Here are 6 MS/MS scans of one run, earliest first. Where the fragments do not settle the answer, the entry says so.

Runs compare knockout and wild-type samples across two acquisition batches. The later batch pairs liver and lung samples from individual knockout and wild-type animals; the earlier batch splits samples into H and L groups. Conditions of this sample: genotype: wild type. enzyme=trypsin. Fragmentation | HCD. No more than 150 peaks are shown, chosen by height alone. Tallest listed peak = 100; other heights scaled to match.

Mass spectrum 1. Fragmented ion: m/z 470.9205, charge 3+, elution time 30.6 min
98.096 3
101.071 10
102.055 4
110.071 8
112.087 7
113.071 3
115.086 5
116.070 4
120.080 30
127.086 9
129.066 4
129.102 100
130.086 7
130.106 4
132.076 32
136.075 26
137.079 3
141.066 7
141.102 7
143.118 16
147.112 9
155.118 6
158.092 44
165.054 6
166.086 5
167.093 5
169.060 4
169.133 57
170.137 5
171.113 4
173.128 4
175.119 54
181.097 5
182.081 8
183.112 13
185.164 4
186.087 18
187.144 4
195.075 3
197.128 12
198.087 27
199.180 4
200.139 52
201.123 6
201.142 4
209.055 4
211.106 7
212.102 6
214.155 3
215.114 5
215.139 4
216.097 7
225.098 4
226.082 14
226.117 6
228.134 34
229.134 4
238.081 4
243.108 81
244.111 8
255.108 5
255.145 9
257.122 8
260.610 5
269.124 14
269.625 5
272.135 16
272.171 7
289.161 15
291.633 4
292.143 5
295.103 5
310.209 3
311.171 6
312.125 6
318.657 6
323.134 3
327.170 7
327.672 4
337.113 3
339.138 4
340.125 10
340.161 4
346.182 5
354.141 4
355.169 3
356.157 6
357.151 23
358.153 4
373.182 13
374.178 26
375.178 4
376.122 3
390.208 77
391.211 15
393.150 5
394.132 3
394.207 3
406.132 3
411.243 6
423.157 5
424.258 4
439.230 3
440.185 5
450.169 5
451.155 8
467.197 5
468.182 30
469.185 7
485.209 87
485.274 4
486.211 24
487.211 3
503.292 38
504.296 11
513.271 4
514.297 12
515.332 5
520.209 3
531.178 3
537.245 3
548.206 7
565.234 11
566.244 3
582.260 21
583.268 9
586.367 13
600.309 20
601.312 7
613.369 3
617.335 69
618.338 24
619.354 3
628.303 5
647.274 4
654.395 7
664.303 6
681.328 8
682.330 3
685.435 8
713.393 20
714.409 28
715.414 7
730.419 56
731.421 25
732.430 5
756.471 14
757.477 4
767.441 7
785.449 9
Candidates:
- (+57.02)-GQNQPVLNITNR [45%]
Ions assigned: b4 at 485.209; b2 at 243.108; y3 at 390.208; y5 at 617.335; int. PV-CO at 169.133; y6 at 730.419; y1 at 175.119; int. LN-CO at 200.139; y1-NH3 at 158.092; y4 at 503.292; int. LN at 228.134; b4-NH3 at 468.182; int. TN-H2O at 198.087; y6 isotope at 731.421; y5 isotope at 618.338; b4 isotope at 486.211; b3 at 357.151; b5 at 582.260; y5-NH3 at 600.309; y6-NH3 at 713.393; y2-NH3 at 272.135; y3 isotope at 391.211; y2 at 289.161; b2-NH3 at 226.082; y3-NH3 at 373.182; int. PV at 197.128; y4 isotope at 504.296; b5-NH3 at 565.234; immonium Q at 101.071; b3-NH3 at 340.125; b5 isotope at 583.268; b2 isotope at 244.111; b6 at 681.328; int. TN at 216.097; immonium R-NH3 at 112.087; y5-NH3 isotope at 601.312; b4-NH3 isotope at 469.185; int. QP at 226.117; b6-NH3 at 664.303; y6 2nd isotope at 732.430; a2 at 215.114; b4-H2O at 467.197; int. PV-CO isotope at 170.137; int. LN isotope at 229.134; int. LN-CO isotope at 201.142; b2-H2O at 225.098; b3-H2O at 339.138; b3 isotope at 358.153; int. IT at 215.139; int. IT-CO at 187.144; int. NQP at 340.161; b4 2nd isotope at 487.211; b6 isotope at 682.330; int. PVL at 310.209; int. NQPV at 439.230

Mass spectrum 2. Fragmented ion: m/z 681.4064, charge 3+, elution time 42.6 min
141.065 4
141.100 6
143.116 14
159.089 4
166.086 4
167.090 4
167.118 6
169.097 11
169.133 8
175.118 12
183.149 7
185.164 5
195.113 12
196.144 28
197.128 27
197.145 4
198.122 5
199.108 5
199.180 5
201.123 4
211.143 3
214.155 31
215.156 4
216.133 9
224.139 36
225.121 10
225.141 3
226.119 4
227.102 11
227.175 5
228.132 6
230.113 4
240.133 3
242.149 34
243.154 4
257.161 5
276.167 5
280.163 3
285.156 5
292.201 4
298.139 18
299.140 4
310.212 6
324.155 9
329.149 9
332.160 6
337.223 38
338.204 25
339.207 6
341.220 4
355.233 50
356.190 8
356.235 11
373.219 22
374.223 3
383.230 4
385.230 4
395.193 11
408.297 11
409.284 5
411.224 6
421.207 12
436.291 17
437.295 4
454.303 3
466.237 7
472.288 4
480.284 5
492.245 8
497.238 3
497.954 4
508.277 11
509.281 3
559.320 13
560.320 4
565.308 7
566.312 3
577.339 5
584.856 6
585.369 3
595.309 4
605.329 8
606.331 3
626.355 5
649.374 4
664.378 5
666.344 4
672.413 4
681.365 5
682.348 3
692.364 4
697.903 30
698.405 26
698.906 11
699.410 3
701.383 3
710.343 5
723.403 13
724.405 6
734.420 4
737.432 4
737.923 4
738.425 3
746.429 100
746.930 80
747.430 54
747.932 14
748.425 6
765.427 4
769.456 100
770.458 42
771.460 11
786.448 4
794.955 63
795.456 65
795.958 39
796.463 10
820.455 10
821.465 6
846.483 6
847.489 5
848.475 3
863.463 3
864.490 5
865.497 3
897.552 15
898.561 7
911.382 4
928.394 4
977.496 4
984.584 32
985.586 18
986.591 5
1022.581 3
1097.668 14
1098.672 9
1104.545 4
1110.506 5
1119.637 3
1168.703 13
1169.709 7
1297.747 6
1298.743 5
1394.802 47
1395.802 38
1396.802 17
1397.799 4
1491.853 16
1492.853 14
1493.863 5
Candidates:
- QLLVPPPEALSKPLSVPTR [99%]
Ions assigned: y14++ at 746.429; y7 at 769.456; y14++ isotope at 746.930; y15++ isotope at 795.456; y15++ at 794.955; y14++ 2nd isotope at 747.430; b3 at 355.233; y13 at 1394.802; y7 isotope at 770.458; y15++ 2nd isotope at 795.958; y13 isotope at 1395.802; b3-H2O at 337.223; b2-H2O at 224.139; b2 at 242.149; y9 at 984.584; a2 at 214.155; y13++ at 697.903; int. VP at 197.128; y13++ isotope at 698.405; b3-NH3 at 338.204; y3 at 373.219; int. PEA at 298.139; y9 isotope at 985.586; y13 2nd isotope at 1396.802; b4-H2O at 436.291; y14 at 1491.853; y8 at 897.552; y10 at 1097.668; y14 isotope at 1492.853; y14++ 3rd isotope at 747.932; y11 at 1168.703; y5 at 559.320; y1 at 175.118; int. PP at 195.113; int. PPPE at 421.207; int. PPEA at 395.193; b3 isotope at 356.235; y13++ 2nd isotope at 698.906; int. PE at 227.102; y7 2nd isotope at 771.460; int. PPEAL at 508.277; b2-NH3 at 225.121; y15++ 3rd isotope at 796.463; int. PPE at 324.155; int. SK at 216.133; y10 isotope at 1098.672; int. PPPEAL at 605.329; int. PPPEA at 492.245; y3-NH3 at 356.190; int. VP-CO at 169.133; y8 isotope at 898.561; y11 isotope at 1169.709; int. PL-CO at 183.149; int. LVP at 310.212; y4-NH3++ at 228.132; int. PEAL at 411.224; y11++ at 584.856; b3-NH3 isotope at 339.207; y12 at 1297.747; int. PP-CO at 167.118; int. LL-CO at 199.180; y14 2nd isotope at 1493.863; y9 2nd isotope at 986.591; int. PT at 199.108; y2 at 276.167; y12 isotope at 1298.743; int. PEALSK at 626.355; int. SK-H2O at 198.122; int. LL at 227.175; y5 isotope at 560.320; y4 at 472.288; y7++ at 385.230; int. LS at 201.123; b4-H2O isotope at 437.295; y14-NH3++ at 737.923; y12++ at 649.374; int. PPEALS at 595.309; b2 isotope at 243.154; int. PEA isotope at 299.140; y13 3rd isotope at 1397.799; a2 isotope at 215.156; y15-NH3++ at 786.448; int. PL at 211.143; y14-NH3++ isotope at 738.425; y13++ 3rd isotope at 699.410; b2-H2O isotope at 225.141; y5++ at 280.163; int. PPEAL isotope at 509.281; int. PPPEAL isotope at 606.331; b4 at 454.303; y3 isotope at 374.223

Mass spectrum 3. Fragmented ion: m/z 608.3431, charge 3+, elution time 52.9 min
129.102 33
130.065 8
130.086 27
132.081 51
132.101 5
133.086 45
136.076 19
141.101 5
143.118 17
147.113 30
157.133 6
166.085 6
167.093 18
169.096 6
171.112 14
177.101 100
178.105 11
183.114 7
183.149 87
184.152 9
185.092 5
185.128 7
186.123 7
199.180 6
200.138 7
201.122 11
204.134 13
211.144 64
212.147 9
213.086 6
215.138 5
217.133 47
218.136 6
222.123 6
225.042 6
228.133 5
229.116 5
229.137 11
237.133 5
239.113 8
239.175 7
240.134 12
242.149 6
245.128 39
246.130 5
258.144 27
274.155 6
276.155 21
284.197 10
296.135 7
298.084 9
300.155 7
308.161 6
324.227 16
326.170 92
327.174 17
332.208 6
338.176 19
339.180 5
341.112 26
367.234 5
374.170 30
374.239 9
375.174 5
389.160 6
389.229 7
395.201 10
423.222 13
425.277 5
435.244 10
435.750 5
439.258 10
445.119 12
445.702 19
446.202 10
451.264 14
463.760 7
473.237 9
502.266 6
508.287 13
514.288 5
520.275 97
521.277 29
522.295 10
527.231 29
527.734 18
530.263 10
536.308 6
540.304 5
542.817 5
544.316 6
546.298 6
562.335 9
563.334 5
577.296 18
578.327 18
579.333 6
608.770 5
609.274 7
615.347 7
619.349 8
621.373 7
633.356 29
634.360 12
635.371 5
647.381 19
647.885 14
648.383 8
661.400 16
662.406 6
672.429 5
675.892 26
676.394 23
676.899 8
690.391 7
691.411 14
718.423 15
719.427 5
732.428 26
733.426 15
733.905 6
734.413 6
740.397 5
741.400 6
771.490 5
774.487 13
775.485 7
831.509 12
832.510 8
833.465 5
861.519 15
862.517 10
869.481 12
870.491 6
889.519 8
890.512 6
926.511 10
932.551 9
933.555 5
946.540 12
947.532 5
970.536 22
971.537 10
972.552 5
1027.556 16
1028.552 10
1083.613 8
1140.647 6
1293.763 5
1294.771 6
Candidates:
- FPLDPLITH(+57.02)VLPFEK [55%]
- FPLD(+57.02)PLITHVLPFEK [10%]
- (+57.02)-FPLDPLITHVLPFEK [10%]
Same sequence; the site is what is uncertain.
Ions assigned, taking the likeliest candidate: y4 at 520.275; int. PLD at 326.170; a2 at 217.133; b2 at 245.128; y1-H2O at 129.102; int. PFE at 374.170; y1 at 147.113; y5 at 633.356; y4 isotope at 521.277; y1-NH3 at 130.086; y2-H2O at 258.144; y11++ at 675.892; y6 at 732.428; y11++ isotope at 676.394; y2 at 276.155; int. PLD isotope at 327.174; y8 at 1027.556; int. PLI at 324.227; y6 isotope at 733.426; int. PLITH(+57.02)V at 718.423; int. ITH(+57.02)V at 508.287; y3 at 423.222; y5 isotope at 634.360; y7 at 926.511; int. TH(+57.02)V at 395.201; y8 isotope at 1028.552; b4 at 473.237; y11++ 2nd isotope at 676.899; y7++ at 463.760; y5-H2O at 615.347; a2 isotope at 218.136; y4-H2O at 502.266; y9 at 1140.647; b9++ at 546.298; int. PLDPL at 536.308; b2 isotope at 246.130; int. PLITH(+57.02)V isotope at 719.427; int. PLIT at 425.277; y8++ at 514.288; int. PFE isotope at 375.174

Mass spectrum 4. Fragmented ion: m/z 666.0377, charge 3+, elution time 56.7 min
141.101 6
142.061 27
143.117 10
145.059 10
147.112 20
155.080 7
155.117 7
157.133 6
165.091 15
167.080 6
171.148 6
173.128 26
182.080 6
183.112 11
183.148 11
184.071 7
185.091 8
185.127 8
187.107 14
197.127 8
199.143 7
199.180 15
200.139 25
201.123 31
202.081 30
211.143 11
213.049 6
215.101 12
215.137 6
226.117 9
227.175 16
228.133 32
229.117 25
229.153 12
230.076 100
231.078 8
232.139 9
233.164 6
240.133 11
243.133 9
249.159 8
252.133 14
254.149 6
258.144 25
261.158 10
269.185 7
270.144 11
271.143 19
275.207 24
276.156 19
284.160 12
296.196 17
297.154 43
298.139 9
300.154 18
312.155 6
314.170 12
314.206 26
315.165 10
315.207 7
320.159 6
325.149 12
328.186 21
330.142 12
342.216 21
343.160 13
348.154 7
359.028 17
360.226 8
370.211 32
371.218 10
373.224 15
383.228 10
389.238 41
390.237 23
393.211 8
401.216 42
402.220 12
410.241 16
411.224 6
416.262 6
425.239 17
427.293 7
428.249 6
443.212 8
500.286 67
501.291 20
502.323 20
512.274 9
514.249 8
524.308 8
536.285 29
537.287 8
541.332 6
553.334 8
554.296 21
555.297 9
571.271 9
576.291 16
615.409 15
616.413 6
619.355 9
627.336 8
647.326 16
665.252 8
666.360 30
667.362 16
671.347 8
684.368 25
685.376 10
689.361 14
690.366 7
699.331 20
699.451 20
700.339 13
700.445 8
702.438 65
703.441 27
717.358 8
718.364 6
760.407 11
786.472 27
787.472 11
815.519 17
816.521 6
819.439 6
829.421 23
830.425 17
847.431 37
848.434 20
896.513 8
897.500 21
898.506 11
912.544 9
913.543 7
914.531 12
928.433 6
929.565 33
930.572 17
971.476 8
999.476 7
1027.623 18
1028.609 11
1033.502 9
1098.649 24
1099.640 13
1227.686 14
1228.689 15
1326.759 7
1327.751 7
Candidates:
- (+57.02)-DGLLDVVEALQSPLVDKK [70%]
Ions assigned: b2 at 230.076; a2 at 202.081; y7 at 786.472; y2 at 275.207; y10 at 1098.649; y3 at 390.237; y8-NH3 at 897.500; int. LDV at 328.186; y6 at 699.451; y1 at 147.112; int. VEA at 300.154; y9 at 1027.623; int. PLVD at 425.239; y11 isotope at 1228.689; y3-NH3++ at 187.107; y11 at 1227.686; b3 at 343.160; y8 at 914.531; int. DVV at 314.170; b3-H2O at 325.149; y7 isotope at 787.472; y8-NH3 isotope at 898.506; a3 at 315.165; a1 at 145.059; b5 at 571.271; int. DVVE at 443.212; int. PLVDK at 553.334; b2 isotope at 231.078; y8-H2O at 896.513; y12 isotope at 1327.751; y12 at 1326.759

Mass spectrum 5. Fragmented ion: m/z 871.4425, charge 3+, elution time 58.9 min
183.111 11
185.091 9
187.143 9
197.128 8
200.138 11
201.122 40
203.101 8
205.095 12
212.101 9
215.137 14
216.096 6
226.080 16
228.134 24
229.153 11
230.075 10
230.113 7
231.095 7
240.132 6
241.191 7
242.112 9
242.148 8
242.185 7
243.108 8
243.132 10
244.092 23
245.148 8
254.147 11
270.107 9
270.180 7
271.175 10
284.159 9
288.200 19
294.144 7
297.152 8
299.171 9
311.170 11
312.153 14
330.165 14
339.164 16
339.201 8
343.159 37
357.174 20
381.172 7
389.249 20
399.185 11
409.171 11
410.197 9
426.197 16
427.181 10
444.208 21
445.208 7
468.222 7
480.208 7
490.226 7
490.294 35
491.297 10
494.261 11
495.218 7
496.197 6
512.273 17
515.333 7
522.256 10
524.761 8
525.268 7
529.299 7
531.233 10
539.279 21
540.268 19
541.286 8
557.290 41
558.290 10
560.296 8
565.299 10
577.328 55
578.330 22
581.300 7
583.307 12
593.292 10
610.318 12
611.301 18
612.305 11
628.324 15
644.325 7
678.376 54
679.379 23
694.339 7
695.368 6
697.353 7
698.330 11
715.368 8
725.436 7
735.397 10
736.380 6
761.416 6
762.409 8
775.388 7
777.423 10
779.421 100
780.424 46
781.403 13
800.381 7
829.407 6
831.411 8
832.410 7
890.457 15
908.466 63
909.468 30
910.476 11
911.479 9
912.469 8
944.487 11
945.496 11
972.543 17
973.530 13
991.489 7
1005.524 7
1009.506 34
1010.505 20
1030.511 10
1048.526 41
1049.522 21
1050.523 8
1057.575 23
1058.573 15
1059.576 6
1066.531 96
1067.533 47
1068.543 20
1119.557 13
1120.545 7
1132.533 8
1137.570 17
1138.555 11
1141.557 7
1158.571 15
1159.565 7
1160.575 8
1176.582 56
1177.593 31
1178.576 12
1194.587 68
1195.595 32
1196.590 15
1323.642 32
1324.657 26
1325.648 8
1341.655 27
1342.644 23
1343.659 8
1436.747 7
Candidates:
- SLENLASTINDLFGAGTETTSTTLR [99%]
Ions assigned: y7 at 779.421; y10 at 1066.531; y12 at 1194.587; y8 at 908.466; y12-H2O at 1176.582; y5 at 577.328; y6 at 678.376; y10 isotope at 1067.533; y7 isotope at 780.424; y10-H2O at 1048.526; b5 at 557.290; b2 at 201.122; int. IND at 343.159; y4 at 490.294; y9 at 1009.506; y12 isotope at 1195.595; y13-H2O at 1323.642; y12-H2O isotope at 1177.593; y8 isotope at 909.468; y13 at 1341.655; int. NL at 228.134; y6 isotope at 679.379; int. EN at 244.092; y5 isotope at 578.330; y10-H2O isotope at 1049.522; b5-H2O at 539.279; b4 at 444.208; int. LEN at 357.174; y3 at 389.249; y9 isotope at 1010.505; y10 2nd isotope at 1068.543; y2 at 288.200; b5-NH3 at 540.268; b6-NH3 at 611.301; y11 at 1137.570; int. LEN-H2O at 339.164; int. EN-H2O at 226.080; b4-H2O at 426.197; b6 at 628.324; b11 at 1158.571; y8-H2O at 890.457; y12 2nd isotope at 1196.590; b3-H2O at 312.153; int. TI at 215.137; b3 at 330.165; y11-H2O at 1119.557; b6-H2O at 610.318; int. FG at 205.095; y8 2nd isotope at 910.476; b6-NH3 isotope at 612.305; int. NL-CO at 200.138; b2-H2O at 183.111; b7-NH3 at 698.330; int. ND at 230.075; b5 isotope at 558.290; b4-NH3 at 427.181; y4 isotope at 491.297; y2-NH3 at 271.175; int. LE at 243.132; int. AGT-H2O at 212.101; int. TT-H2O at 185.091; y8 3rd isotope at 911.479; int. TI-CO at 187.143; int. NLA at 299.171; int. TI-H2O at 197.128; b7 at 715.368; y10-H2O++ at 524.761; b9-NH3 at 912.469; y10-H2O 2nd isotope at 1050.523; int. TT at 203.101; y5-NH3 at 560.296; b11 2nd isotope at 1160.575; int. NDLF at 490.226; int. TE at 231.095; a5 at 529.299; int. AGT at 230.113; y11-NH3 at 1120.545; b7-H2O at 697.353; b11 isotope at 1159.565; y14-H2O at 1436.747; y9-H2O at 991.489; b4 isotope at 445.208; y7-H2O at 761.416; int. EN-CO at 216.096

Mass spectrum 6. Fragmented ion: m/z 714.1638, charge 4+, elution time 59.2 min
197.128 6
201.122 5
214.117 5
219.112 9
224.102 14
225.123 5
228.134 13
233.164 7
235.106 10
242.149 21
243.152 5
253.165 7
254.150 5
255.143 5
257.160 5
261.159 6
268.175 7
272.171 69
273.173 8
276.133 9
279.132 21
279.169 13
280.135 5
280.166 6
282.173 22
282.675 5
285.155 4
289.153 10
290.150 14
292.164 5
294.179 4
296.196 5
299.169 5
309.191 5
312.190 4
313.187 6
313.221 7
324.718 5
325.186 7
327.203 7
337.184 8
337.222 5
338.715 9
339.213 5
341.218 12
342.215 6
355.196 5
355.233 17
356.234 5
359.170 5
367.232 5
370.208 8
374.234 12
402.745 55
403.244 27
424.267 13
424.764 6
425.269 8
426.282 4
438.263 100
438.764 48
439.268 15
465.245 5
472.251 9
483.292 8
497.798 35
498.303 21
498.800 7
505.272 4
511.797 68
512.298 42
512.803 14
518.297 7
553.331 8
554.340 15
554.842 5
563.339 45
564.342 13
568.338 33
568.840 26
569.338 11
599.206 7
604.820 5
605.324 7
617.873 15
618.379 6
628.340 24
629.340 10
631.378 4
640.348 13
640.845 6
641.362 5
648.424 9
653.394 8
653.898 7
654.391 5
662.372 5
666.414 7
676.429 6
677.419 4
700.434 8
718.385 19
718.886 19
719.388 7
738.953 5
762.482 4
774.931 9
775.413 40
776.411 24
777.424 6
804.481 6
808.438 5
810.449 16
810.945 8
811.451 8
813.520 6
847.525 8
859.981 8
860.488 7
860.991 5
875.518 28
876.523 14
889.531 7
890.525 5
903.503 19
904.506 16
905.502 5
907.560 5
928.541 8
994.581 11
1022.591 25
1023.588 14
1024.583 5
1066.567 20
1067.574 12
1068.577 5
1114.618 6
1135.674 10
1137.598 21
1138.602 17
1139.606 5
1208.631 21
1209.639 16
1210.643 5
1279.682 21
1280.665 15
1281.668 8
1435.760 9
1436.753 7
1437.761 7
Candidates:
- (+57.02)-LRVHIAGAFIVALGVAAAYKFGVAEPR [40%]
- LRVH(+57.02)IAGAFIVALGVAAAYKFGVAEPR [30%]
Same sequence; the site is what is uncertain.
Ions assigned, taking the likeliest candidate: b8++ at 438.263; y2 at 272.171; b9++ at 511.797; b7++ at 402.745; b8++ isotope at 438.764; b4 at 563.339; b9++ isotope at 512.298; y7 at 775.413; b10++ at 568.338; b8 at 875.518; b7++ isotope at 403.244; b10++ isotope at 568.840; b9 at 1022.591; y6 at 628.340; y7 isotope at 776.411; b4++ at 282.173; y11 at 1208.631; int. IAG at 242.149; y10 at 1137.598; y12 at 1279.682; y9 at 1066.567; y14++ isotope at 718.886; y8 at 903.503; y14++ at 718.385; y10 isotope at 1138.602; y8 isotope at 904.506; y16++ at 810.449; y11 isotope at 1209.639; b11++ at 617.873; b8++ 2nd isotope at 439.268; b9 isotope at 1023.588; b8 isotope at 876.523; b9++ 2nd isotope at 512.803; int. GVA at 228.134; b4 isotope at 564.342; y12++ at 640.348; y9 isotope at 1067.574; int. VALG at 341.218; b6++ at 374.234; b10++ 2nd isotope at 569.338; int. AY at 235.106; b10 at 1135.674; y6 isotope at 629.340; b5++ at 338.715; int. AF at 219.112; y4 at 472.251; y15++ at 774.931; int. GAF at 276.133; y14 at 1435.760; a5 at 648.424; y2 isotope at 273.173; a8 at 847.525; b12++ at 653.394; y16++ isotope at 810.945; y16++ 2nd isotope at 811.451; y17++ at 859.981; y14 isotope at 1436.753; y14++ 2nd isotope at 719.388; y14 2nd isotope at 1437.761; b12++ isotope at 653.898; int. FI-CO at 233.164; y17++ isotope at 860.488; int. IAGA at 313.187; b5 at 676.429; b11++ isotope at 618.379; y12++ isotope at 640.845; b7 at 804.481; int. FI at 261.159; y17++ 2nd isotope at 860.991; y2-NH3 at 255.143; int. AAA at 214.117; y11 2nd isotope at 1210.643; int. GVAA at 299.169; b9 2nd isotope at 1024.583; y10 2nd isotope at 1139.606; int. IAG isotope at 243.152; b4++ isotope at 282.675; int. YK at 292.164; y8 2nd isotope at 905.502; y9 2nd isotope at 1068.577; y11++ at 604.820; b3 at 426.282